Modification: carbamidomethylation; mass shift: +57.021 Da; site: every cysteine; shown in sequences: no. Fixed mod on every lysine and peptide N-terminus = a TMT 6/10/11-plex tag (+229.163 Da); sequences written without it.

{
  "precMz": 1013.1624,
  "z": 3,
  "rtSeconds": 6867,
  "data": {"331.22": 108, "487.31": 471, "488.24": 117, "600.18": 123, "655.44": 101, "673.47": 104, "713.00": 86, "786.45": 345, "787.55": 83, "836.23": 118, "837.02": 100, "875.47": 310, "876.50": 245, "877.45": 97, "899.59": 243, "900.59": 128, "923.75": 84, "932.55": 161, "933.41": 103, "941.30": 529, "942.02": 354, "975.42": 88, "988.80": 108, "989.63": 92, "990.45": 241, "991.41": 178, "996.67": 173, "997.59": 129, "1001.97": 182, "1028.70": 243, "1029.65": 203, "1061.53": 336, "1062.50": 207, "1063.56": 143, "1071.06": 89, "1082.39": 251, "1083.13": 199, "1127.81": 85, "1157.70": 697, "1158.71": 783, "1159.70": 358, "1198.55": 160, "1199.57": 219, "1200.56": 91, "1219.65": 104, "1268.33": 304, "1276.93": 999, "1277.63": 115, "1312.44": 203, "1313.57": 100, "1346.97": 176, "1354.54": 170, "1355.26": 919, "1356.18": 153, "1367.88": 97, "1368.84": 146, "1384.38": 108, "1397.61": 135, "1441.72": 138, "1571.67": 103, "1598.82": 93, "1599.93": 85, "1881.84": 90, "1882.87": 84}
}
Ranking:
  TPSASILEEPLTEQNHADCLDSAGPR [firm, 99%]
Chemical formula: C124[13C]4H206N35[15N]O47S | Calculated monoisotopic mass: 3036.4661 Da | Precursor error: -0.3 ppm | Intensity explained: 46% | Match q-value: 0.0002 | Source protein: Histone-lysine N-methyltransferase, H3 lysine-36 specific (NSD1, Q96L73) | Protein positions: 1208-1233 | Precursor neutral mass: 3036.465 Da | Residues whose order the peaks leave open: P2-S5, P10-L11, T12-N15, C19-D21, S22-A23, G24-R26
Peak identities:
  1355.26 b23²⁺
  1157.70 b9
  941.30 y17²⁺
  487.31 y5
  786.45 b6
  1061.53 y10
  875.47 y8
  1082.39 b18²⁺
  1028.70 b8
  899.59 b7
  990.45 y9
  1062.50 y10+i
  1029.65 b8+i
  991.41 y9+i
  996.67 y18-H2O²⁺
  1198.55 y11
  900.59 b7+i
  488.24 y5+i
  331.22 b1
  673.47 b5
  655.44 b5-H2O
  1367.88 b11
  787.55 b6+i

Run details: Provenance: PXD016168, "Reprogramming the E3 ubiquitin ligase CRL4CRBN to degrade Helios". organism=Homo sapiens. Conditions of this sample: run type: fraction series; strain: Jurkat; material: cells; health: T-cell acute lymphoblastic leukemia cell line; time: 4 hours; tmt channels: vehicle (DMSO) x3, ALV1 1 µM, ALV2 1 µM; fraction: 24. Digestion: trypsin. Acquisition: CID on Orbitrap Fusion Lumos. Low-resolution MS/MS; allow 0.5 m/z on fragment masses.